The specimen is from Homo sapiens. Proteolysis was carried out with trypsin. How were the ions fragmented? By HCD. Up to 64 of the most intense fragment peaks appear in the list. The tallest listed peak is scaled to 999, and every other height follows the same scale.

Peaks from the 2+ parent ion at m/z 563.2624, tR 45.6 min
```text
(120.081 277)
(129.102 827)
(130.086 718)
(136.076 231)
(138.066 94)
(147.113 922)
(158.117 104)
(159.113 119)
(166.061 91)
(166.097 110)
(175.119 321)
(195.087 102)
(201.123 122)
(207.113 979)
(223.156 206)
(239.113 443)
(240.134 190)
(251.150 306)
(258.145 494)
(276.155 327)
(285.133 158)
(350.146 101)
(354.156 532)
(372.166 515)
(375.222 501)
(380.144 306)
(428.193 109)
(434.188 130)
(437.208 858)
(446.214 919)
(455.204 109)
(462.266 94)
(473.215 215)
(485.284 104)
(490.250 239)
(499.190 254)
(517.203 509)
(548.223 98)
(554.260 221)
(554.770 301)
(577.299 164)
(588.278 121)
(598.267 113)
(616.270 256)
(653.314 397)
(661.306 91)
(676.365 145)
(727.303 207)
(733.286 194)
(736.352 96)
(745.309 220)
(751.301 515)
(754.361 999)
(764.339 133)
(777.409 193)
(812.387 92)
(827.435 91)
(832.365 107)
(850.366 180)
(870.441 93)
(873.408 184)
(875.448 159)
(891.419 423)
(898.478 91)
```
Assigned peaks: 754.361: y6; 207.113: a2; 147.113: y1; 446.214: y7 2+; 437.208: y7-H2O 2+; 129.102: y1-H2O; 130.086: y1-NH3; 354.156: b3-H2O; 372.166: b3; 751.301: b6; 517.203: HTYD internal; 375.222: y3; 258.145: y2-H2O; 239.113: HT internal; 891.419: y7; 653.314: y5; 276.155: y2; 380.144: TYD internal; 120.081: F immonium; 490.250: y4; 136.076: Y immonium; 554.260: precursor-H2O 2+; 473.215: b4; 733.286: b6-H2O; 873.408: y7-H2O; 850.366: b7; 285.133: FH internal; 455.204: b4-H2O; 832.365: b7-H2O; 736.352: y6-H2O
Suggested sequence: SFHTYDVQ[Deamidated]K (99%)
Monoisotopic mass: 1124.5138 Da
Precursor error: -3.2 ppm
Precursor neutral mass: 1124.510 Da